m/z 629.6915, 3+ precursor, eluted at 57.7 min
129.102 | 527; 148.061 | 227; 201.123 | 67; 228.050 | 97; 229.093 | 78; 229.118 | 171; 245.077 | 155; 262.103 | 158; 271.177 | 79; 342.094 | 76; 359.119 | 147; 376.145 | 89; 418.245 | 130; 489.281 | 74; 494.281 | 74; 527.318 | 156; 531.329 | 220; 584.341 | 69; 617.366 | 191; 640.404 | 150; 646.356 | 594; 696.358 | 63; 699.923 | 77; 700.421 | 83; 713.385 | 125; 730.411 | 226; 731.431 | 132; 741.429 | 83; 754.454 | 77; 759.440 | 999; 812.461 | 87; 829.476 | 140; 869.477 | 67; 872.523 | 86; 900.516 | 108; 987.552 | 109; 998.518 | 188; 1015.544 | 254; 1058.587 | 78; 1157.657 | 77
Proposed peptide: AAKFLDIIDAVKLLNNE
Confidence: 99%
Could also be: n/a
Formula: C86H143N21O26 | Calculated mass: 1886.0513 Da | Bond coverage: 13 of 16 | Observed mass: 1886.053 Da | Order taken from the database: A1-K3, K12-L13
Peak labels:
129.102 | 527 = unassigned; 148.061 | 227 = y(1); 201.123 | 67 = int. LD-CO; 228.050 | 97 = unassigned; 229.093 | 78 = int. NN; 229.118 | 171 = int. LD; 245.077 | 155 = y(2)-NH3; 262.103 | 158 = y(2); 271.177 | 79 = b(3); 342.094 | 76 = unassigned; 359.119 | 147 = y(3)-NH3; 376.145 | 89 = y(3); 418.245 | 130 = b(4); 489.281 | 74 = unassigned; 494.281 | 74 = b(9)++; 527.318 | 156 = unassigned; 531.329 | 220 = b(5); 584.341 | 69 = unassigned; 617.366 | 191 = unassigned; 640.404 | 150 = unassigned; 646.356 | 594 = b(6); 696.358 | 63 = unassigned; 699.923 | 77 = b(13)++; 700.421 | 83 = b(13)++ iso1; 713.385 | 125 = y(6)-NH3; 730.411 | 226 = y(6); 731.431 | 132 = unassigned; 741.429 | 83 = b(7)-H2O; 754.454 | 77 = unassigned; 759.440 | 999 = b(7); 812.461 | 87 = unassigned; 829.476 | 140 = y(7); 869.477 | 67 = unassigned; 872.523 | 86 = b(8); 900.516 | 108 = y(8); 987.552 | 109 = b(9); 998.518 | 188 = y(9)-NH3; 1015.544 | 254 = y(9); 1058.587 | 78 = b(10); 1157.657 | 77 = b(11)

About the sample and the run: Frag. method: HCD. The sample consists of synthetic peptides.